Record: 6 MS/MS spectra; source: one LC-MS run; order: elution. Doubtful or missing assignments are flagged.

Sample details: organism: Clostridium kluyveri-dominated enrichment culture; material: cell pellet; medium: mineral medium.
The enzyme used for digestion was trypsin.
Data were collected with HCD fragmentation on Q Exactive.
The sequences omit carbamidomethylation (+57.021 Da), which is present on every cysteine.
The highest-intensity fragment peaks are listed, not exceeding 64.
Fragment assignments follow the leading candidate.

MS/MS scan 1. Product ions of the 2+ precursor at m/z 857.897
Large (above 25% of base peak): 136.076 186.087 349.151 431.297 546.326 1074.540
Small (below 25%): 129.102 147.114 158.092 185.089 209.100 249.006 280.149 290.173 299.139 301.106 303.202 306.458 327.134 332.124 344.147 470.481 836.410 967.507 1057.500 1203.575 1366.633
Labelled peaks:
  147.114 y1 +K
  303.202 y3 +GV
  431.297 y4 +K
  546.326 y5 +N(deam)
  1074.540 y10
  1203.575 y11 +E
  186.087 b2 +NA
  349.151 b3 +Y
  129.102 y1-18
  332.124 b3-17
  158.092 a2
  299.139 int(YY-28)
  327.134 int(YY)
  136.076 immonium Y
Putative peptide: NAYYEPTNTDN(deam)KGVK
Conf.: 0.98
PTMs: deamidation on N11; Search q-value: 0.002

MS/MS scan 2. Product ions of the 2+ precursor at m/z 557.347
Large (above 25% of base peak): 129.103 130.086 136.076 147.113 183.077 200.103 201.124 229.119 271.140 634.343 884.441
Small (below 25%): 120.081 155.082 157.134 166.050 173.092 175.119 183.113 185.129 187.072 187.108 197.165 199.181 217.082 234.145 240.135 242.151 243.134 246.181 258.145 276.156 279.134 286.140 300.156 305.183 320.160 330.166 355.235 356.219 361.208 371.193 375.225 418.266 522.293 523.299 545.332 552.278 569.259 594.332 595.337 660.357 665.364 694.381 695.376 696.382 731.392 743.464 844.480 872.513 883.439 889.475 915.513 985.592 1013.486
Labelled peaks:
  147.113 y1 +K
  276.156 y2 +E
  743.464 y6
  872.513 y7 +E
  985.592 y8 +L
  129.103 y1-18
  130.086 y1-17
  258.145 y2-18
  234.145 b4-17^2
Putative peptide: KLEILQIEK
Conf.: 0.90
PTMs: none; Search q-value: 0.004

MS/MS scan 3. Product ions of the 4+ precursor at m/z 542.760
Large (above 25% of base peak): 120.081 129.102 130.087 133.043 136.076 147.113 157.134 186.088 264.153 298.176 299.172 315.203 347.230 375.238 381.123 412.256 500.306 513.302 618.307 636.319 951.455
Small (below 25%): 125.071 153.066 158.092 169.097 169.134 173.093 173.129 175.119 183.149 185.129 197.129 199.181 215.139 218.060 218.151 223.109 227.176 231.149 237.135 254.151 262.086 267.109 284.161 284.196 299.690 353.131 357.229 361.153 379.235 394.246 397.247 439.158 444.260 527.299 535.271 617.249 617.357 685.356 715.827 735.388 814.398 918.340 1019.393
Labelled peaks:
  147.113 y1 +K
  218.151 y2 +A
  315.203 y3 +P
  412.256 y4 +P
  513.302 y5 +T
  685.356 y7 +GD
  814.398 y8 +E
  951.455 y9 +H
  715.827 y13^2
  375.238 b3 +KFV
  535.271 b4 +C
  636.319 b5 +T
  735.388 b6 +V
  129.102 y1-18
  130.087 y1-17
  298.176 y3-17
  394.246 y4-18
  357.229 b3-18
  618.307 b5-18
  169.097 int(PA)
  218.060 int(CG)
  237.135 int(VH)
  262.086 int(CT)
  267.109 int(HE)
  361.153 int(VCT)
  381.123 int(CGY)
  439.158 int(HEGD)
  120.081 immonium F
  133.043 immonium C(cam)
  136.076 immonium Y
Putative peptide: KFVCTVCGYVHEGDTPPAK at M+3
Conf.: 0.99
PTMs: only the fixed ones; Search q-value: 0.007

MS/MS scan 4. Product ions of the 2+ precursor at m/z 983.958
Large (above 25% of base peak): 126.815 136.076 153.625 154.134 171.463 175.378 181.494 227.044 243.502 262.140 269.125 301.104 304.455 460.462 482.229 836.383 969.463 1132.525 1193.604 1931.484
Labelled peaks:
  262.140 y2 +DK
  482.229 y4 +GY
  969.463 y9
  1132.525 y10 +Y
  269.125 int(PGN)
  136.076 immonium Y
Putative peptide: TSIPGNYTYTGTVEGYDK at M+1
Conf.: 0.60

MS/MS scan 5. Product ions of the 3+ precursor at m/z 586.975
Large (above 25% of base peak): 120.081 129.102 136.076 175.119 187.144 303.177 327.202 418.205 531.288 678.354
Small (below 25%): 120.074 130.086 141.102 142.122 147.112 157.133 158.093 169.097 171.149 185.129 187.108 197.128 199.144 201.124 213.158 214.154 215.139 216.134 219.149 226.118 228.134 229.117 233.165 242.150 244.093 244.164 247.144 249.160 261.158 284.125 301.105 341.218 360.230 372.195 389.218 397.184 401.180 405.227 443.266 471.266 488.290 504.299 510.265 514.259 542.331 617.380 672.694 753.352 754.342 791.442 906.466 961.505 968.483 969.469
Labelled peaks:
  175.119 y1 +R
  303.177 y3 +GA
  418.205 y4 +N(deam)
  531.288 y5 +L
  678.354 y6 +F
  791.442 y7 +I
  906.466 y8 +D
  216.134 b2 +SK
  968.483 b9
  158.093 y1-17
  401.180 y4-17
  514.259 y5-17
  244.093 int(N(deam)GA)
  397.184 int(PANN)
  510.265 int(PANNL)
  120.081 immonium F
Putative peptide: SKPANNLQDIFLN(deam)GAR
Conf.: 0.98
PTMs: deamidation on N13; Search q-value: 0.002

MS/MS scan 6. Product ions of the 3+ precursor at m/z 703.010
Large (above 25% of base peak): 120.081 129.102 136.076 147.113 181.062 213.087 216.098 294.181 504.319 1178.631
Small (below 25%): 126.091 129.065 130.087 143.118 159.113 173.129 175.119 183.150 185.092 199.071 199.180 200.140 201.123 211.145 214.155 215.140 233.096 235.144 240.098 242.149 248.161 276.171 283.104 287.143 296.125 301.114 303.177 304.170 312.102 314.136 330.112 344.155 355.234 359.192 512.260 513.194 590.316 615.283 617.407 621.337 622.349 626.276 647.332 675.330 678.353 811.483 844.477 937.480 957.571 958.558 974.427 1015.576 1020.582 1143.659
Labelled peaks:
  147.113 y1 +K
  294.181 y2 +F
  504.319 y4 +PL
  617.407 y5 +I
  811.483 y7 +GH
  958.558 y8 +F
  1015.576 y9 +G
  1178.631 y10 +Y
  216.098 b2 +SQ
  344.155 b3 +Q
  129.102 y1-18
  130.087 y1-17
  276.171 y2-18
  199.071 b2-17
  173.129 int(TV-28)
  183.150 int(IP-28)
  185.092 int(DP-28)
  201.123 int(TV)
  211.145 int(IP)
  213.087 int(DP)
  296.125 int(PDT-18)
  301.114 int(QGD)
  314.136 int(PDT)
  120.081 immonium F
  136.076 immonium Y
Putative peptide: SQQGDPDTVYGFGHIPLFK at M+1
Conf.: 0.70
Next best: SQQ(deam)GDPDTVYGFGHIPLFK - 0.15
The extra dalton could be deamidation or an isotope peak.